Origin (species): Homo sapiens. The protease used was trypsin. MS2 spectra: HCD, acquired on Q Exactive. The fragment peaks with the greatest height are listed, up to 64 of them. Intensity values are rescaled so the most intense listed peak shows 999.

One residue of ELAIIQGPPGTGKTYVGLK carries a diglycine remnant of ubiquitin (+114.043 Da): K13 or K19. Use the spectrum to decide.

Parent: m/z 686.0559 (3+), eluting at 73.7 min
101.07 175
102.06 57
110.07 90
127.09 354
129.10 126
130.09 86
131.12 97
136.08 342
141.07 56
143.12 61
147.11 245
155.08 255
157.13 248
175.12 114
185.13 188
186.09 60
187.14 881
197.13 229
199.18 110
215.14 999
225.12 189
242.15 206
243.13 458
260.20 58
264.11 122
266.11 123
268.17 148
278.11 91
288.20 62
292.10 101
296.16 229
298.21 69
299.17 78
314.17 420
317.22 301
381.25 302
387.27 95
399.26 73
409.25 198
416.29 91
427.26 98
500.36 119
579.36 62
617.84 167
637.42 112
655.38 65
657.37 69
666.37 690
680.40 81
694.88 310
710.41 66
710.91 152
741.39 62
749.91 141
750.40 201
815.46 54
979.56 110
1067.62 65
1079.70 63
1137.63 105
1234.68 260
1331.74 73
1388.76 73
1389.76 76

Localized to K13: ELAIIQGPPGTGK[GG]TYVGLK. Agreement with y1 at 147.11, y3 at 317.22 and y4 at 416.29 is found for K13 but not for K19.

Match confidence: 99%
Fragment assignments:
- 101.07: imm. Q
- 102.06: a1
- 127.09: int(GP-CO)
- 129.10: y1-H2O
- 130.09: y1-NH3
- 136.08: imm. Y
- 147.11: y1
- 155.08: int(GP)
- 157.13: int(LA-CO)
- 185.13: int(LA)
- 186.09: int(QG)
- 215.14: a2
- 225.12: b2-H2O
- 242.15: int(IQ)
- 243.13: b2
- 260.20: y2
- 296.16: b3-H2O
- 298.21: int(LAI)
- 299.17: int(IQG)
- 314.17: b3
- 317.22: y3
- 399.26: y4-NH3
- 409.25: b4-H2O
- 416.29: y4
- 427.26: b4
- 579.36: y5
- 617.84: y11++
- 657.37: y12-H2O++
- 666.37: y12++
- 680.40: y6
- 694.88: y13++
- 749.91: y14-H2O++
- 750.40: y14-NH3++
- 815.46: y15++
- 979.56: y8
- 1137.63: y10
- 1234.68: y11
- 1331.74: y12
- 1388.76: y13
- 1389.76: y13 M+1